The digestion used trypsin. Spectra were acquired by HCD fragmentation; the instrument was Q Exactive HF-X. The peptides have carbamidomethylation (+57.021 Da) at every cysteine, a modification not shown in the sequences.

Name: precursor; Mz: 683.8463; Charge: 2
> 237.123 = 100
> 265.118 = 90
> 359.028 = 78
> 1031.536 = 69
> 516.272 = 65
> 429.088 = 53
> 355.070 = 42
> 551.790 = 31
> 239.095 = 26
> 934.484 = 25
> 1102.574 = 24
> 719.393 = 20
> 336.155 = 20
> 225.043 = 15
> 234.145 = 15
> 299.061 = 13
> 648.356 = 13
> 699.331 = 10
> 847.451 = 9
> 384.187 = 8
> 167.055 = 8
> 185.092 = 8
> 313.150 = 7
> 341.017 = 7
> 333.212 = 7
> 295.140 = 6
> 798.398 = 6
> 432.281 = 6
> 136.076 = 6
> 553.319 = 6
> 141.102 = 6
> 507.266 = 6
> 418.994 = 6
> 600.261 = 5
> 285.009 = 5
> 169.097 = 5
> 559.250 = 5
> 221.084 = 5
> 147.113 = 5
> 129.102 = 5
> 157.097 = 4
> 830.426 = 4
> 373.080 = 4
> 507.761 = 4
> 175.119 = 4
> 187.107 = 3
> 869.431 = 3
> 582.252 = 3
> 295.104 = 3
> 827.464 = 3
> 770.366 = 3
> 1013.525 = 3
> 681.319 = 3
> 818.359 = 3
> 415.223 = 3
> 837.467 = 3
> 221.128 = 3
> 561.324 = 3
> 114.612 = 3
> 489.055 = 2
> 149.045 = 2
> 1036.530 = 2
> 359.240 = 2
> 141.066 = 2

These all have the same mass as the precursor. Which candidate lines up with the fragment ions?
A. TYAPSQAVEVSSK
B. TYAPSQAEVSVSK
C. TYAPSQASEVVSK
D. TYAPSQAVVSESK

TYAPSQASEVVSK, labeled C. Matches among the b and y ions: 12 for A, 13 for B, 15 for C and 12 for D.

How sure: near certain
Matched peaks: 147.113 = y1; 234.145 = y2; 333.212 = y3; 432.281 = y4; 561.324 = y5; 648.356 = y6; 719.393 = y7; 847.451 = y8; 934.484 = y9; 1031.536 = y10; 516.272 = y10++; 1102.574 = y11; 551.790 = y11++; 265.118 = b2; 336.155 = b3; 129.102 = y1-H2O; 830.426 = y8-NH3; 415.223 = y8-H2O++; 1013.525 = y10-H2O; 507.266 = y10-H2O++; 507.761 = y10-NH3++; 237.123 = a2; 141.102 = AP-CO internal; 157.097 = PS-CO internal; 169.097 = AP internal; 185.092 = PS internal; 187.107 = VS internal; 295.140 = PSQ-H2O internal; 313.150 = PSQ internal; 384.187 = APSQ internal; 600.261 = PSQASE internal; 136.076 = immonium Y